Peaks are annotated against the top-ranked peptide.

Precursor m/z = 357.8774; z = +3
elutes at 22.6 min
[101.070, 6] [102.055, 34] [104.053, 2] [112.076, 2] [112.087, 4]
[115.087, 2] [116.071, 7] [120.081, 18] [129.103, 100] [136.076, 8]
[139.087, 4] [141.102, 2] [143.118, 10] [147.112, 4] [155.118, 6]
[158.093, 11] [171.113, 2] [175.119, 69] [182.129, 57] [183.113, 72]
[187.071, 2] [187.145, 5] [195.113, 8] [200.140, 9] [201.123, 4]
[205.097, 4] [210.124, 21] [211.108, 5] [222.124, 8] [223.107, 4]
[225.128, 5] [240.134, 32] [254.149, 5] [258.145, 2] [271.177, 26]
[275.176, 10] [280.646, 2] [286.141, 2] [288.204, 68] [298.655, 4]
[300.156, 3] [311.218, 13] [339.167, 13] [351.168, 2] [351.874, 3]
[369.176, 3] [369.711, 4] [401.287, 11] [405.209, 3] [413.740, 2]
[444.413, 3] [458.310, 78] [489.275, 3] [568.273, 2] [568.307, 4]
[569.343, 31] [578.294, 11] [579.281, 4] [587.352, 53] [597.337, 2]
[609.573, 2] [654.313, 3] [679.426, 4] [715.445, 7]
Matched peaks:
175.119	y1
288.204	y2
401.287	y3
458.310	y4
587.352	y5
715.445	y6
158.093	y1-17
271.177	y2-17
569.343	y5-18
413.740	y7-18^2+
210.124	b2-18
211.108	b2-17
339.167	b3-18
298.655	b5-18^2+
654.313	b6-17
101.070	a1
200.140	a2
351.874	parent-18^3+
143.118	GI-28 internal
171.113	GI internal
187.071	EG internal
240.134	EK-18 internal
258.145	EK internal
300.156	EGI internal
102.055	immonium E
112.087	immonium R-17
Assignment: QVEKEGIIR
Confidence in the match: confident
Calculated monoisotopic mass: 1070.6084 Da
Intensity explained: 56%
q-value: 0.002
Residues the ladder does not order: Q1-E3

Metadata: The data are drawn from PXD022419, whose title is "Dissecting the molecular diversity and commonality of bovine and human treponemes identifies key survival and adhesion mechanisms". Conditions of this sample: material: cell pellet. Proteins were proteolysed with trypsin. The instrument in this experiment was Q Exactive.